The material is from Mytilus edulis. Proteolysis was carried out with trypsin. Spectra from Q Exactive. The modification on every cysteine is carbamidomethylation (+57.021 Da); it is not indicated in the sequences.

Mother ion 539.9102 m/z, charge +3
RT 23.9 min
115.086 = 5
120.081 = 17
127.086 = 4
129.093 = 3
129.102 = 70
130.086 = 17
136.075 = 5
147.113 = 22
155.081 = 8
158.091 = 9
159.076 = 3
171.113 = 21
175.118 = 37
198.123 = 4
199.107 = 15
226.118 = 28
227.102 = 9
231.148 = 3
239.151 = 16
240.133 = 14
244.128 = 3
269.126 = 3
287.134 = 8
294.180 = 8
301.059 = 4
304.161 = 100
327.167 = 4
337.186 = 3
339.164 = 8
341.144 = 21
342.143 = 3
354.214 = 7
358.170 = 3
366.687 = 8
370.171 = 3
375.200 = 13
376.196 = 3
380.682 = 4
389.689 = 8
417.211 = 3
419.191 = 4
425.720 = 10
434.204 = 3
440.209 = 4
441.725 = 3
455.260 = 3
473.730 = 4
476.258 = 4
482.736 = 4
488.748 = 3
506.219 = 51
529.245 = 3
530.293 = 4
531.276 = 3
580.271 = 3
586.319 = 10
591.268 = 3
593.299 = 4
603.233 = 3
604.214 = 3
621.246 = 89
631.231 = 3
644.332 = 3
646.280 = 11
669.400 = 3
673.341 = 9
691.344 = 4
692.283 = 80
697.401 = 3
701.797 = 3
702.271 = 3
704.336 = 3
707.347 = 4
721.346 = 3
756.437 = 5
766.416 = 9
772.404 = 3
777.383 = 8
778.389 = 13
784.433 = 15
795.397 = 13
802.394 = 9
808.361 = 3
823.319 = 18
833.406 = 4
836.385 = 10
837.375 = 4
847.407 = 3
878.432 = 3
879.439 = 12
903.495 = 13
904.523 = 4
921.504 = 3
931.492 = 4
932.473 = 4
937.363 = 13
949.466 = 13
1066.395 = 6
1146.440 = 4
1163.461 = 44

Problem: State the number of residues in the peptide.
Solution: 14 amino acid residues.

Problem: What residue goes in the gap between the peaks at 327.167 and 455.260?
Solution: The distance between the peaks is 128.093, which fits the residue mass of lysine (K), 128.095.

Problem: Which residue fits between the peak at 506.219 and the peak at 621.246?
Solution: Gap: 115.027 | Match: aspartate (D) | Residue mass: 115.027

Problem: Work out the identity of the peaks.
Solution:
175.118 y1
304.161 y2
419.191 y3
506.219 y4
621.246 y5
692.283 y6
823.319 y7
937.363 y8
1163.461 y10
646.280 y11²⁺
199.107 b2
327.167 b3
455.260 b4
795.397 b7
158.091 y1-NH3
287.134 y2-NH3
603.233 y5-H2O
604.214 y5-NH3
1146.440 y10-NH3
701.797 y12-NH3²⁺
777.383 b7-H2O
389.689 b7-NH3²⁺
591.268 b11-H2O²⁺
171.113 a2
198.123 internal-PQ-CO
226.118 internal-PQ
227.102 internal-PE
341.144 internal-PEN
354.214 internal-PQK

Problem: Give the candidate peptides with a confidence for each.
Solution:
- TPQKPENMADSDER [0.99]